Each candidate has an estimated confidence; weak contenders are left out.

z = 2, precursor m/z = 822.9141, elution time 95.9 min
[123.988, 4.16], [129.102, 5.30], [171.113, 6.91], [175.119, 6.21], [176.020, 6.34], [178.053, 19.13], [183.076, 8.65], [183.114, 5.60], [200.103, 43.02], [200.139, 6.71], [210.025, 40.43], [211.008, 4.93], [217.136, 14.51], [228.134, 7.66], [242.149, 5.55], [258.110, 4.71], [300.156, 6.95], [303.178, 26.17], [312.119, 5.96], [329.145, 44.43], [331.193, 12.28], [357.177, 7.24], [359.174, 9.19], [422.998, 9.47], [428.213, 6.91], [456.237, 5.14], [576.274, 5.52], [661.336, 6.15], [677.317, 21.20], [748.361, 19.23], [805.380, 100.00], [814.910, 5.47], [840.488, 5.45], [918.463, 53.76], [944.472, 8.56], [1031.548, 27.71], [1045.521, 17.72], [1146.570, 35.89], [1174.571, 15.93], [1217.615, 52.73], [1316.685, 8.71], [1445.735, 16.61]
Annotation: [(175.119, "y1 +R"), (303.178, "y3 +AG"), (576.274, "y6 +TGD"), (677.317, "y7 +T"), (748.361, "y8 +A"), (805.380, "y9 +G"), (918.463, "y10 +L"), (1031.548, "y11 +L"), (1146.570, "y12 +D"), (1217.615, "y13 +A"), (1316.685, "y14 +V"), (1445.735, "y15 +E"), (200.103, "b2 +AQ"), (329.145, "b3 +E"), (428.213, "b4 +V"), (183.076, "b2-NH3"), (312.119, "b3-NH3"), (171.113, "int(VA)"), (242.149, "int(LGA)"), (258.110, "int(QE)"), (300.156, "int(EVA)"), (357.177, "int(QEV)")]
Match: AQEVADLLGATTGDAGR
Assignment confidence: very strong
Mods: none
Elemental formula: C67H113N21O27
Intensity explained: 71%
Cleavages seen: 12 of 16
From protein: OmpA-like domain-containing protein (PA0078, Q9I754)
Position in protein: 396-412
Neutral mass: 1643.814 Da
Residues whose order the peaks leave open: A1-Q2, T12-D14, A15-G16

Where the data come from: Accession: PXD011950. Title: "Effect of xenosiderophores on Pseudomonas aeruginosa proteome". The sample derives from Pseudomonas aeruginosa PAO1. The proteins had been digested by trypsin. Instrument for these spectra: Q Exactive.